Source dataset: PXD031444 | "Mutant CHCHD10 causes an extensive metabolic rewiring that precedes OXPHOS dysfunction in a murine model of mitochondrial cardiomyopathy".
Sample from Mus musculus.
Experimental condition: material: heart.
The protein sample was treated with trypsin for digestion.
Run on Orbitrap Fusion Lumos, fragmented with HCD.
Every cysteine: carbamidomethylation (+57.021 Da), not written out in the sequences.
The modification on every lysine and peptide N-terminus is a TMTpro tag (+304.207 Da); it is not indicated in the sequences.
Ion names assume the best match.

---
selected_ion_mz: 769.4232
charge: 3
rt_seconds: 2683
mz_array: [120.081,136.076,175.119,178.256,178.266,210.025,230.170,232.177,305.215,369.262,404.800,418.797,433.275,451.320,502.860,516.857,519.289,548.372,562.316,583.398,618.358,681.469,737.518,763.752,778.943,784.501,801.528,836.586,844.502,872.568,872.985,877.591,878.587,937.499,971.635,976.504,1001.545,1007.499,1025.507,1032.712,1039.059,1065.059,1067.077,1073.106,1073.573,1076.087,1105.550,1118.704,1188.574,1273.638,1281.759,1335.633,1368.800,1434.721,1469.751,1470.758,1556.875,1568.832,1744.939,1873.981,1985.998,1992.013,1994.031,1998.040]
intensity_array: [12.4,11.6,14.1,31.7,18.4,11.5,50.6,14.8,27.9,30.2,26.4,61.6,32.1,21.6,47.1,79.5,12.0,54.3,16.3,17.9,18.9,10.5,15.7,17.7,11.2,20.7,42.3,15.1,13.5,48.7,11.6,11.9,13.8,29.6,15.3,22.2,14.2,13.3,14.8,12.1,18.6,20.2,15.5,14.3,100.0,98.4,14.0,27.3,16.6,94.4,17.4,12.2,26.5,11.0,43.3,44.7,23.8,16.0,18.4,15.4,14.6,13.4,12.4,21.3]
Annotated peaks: 548.37 = y2, 872.57 = y5, 801.53 = y4, 433.28 = b1, 937.50 = y14++, 305.22 = cleaved tag, 1118.70 = y7, 1368.80 = y9, 1556.88 = y11, 451.32 = y1, 784.50 = y4-NH3, 1744.94 = y13, 763.75 = parent-NH3+++, 1281.76 = y8, 1188.57 = b8, 562.32 = b2, 1873.98 = y14, 971.64 = y6, 1025.51 = b7, 1007.50 = b7-H2O, 120.08 = imm(F), 1335.63 = b9, 136.08 = imm(Y), 872.99 = y13++, 778.94 = y11++, 1434.72 = b10
Proposed sequence: QESTSTSYFVAPRPK
ID confidence: 0.90
Close rivals: none
Calculated mass: 2305.2563 Da; Mass error: -3.7 ppm; Intensity explained: 34%; Cleavages seen: 11 of 14; Source protein: Synaptopodin-2 (Synpo2, Q91YE8); Taxon: Mus musculus; Residues whose order the peaks leave open: S3-T4, S5-T6, P12-R13